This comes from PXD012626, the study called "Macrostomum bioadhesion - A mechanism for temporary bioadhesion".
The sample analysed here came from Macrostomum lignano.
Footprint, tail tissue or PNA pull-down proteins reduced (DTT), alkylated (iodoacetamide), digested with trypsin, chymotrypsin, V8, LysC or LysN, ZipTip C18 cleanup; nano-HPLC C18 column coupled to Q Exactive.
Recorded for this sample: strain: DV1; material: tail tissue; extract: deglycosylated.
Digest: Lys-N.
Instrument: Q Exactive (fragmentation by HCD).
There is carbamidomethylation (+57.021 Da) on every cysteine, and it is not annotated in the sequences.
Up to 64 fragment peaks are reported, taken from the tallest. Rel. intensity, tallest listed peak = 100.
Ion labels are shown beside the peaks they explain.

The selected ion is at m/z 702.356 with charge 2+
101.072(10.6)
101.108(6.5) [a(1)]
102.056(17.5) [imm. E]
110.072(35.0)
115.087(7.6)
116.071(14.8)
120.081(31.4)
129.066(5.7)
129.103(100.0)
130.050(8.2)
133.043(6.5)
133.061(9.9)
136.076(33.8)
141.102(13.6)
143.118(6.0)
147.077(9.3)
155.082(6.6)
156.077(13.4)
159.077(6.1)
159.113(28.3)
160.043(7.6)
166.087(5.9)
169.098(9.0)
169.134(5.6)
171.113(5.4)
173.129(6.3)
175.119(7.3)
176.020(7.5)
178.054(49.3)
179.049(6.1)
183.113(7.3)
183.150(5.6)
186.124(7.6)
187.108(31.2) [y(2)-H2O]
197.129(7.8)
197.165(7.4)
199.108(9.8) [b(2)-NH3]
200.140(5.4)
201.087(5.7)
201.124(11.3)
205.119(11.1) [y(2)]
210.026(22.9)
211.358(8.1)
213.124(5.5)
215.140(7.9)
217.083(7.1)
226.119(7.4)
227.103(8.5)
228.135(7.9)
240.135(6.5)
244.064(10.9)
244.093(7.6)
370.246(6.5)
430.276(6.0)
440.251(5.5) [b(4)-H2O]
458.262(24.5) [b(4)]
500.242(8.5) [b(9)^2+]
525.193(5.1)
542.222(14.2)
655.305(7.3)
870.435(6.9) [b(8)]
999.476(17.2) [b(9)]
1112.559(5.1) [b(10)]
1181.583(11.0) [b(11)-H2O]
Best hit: KSELPSNNEISVS [90%]
Modifications: none; Chemical formula: C58H98N16O24; Calculated mass: 1402.6940 Da; Explained intensity: 19%; Bond coverage: 5 of 12; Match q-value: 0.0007; Observed mass: 1402.697 Da; Stretches of unproven order: K1-L4, P5-N8, V12-S13